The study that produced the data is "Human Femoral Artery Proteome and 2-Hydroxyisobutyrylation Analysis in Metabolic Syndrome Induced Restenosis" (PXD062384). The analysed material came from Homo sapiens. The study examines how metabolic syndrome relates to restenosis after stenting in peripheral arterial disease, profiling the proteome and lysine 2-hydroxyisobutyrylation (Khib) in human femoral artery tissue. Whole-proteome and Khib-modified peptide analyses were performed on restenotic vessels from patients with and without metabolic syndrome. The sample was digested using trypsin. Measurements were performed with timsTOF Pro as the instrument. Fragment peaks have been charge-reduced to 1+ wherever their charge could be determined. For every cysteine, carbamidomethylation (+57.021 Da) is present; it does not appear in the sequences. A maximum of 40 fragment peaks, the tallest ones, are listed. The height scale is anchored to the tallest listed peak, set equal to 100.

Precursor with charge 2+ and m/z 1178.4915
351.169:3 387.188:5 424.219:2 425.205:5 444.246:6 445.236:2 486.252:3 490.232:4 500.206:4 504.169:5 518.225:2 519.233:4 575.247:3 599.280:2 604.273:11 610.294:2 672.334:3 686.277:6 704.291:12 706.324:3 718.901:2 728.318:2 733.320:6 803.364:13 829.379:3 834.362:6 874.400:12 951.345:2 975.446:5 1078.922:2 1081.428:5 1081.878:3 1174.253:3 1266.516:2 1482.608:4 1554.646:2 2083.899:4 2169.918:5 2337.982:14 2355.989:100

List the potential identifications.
{"GESLMGEVATDWMDTECPEAK": "confident, 99%"}

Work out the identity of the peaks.
2355.989 is p, 803.364 is b(8), 704.291 is b(7), 874.400 is b(9), 604.273 is y(5), 444.246 is y(4), 733.320 is y(6), 834.362 is y(7), 686.277 is b(7)-18, 2169.918 is y(19), 975.446 is b(10), 387.188 is b(4), 1482.608 is y(12), 490.232 is a(5), 575.247 is b(6), 1266.516 is y(10), 518.225 is b(5)

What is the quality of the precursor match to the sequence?
Computed m/z 1178.4925, giving -0.9 ppm error.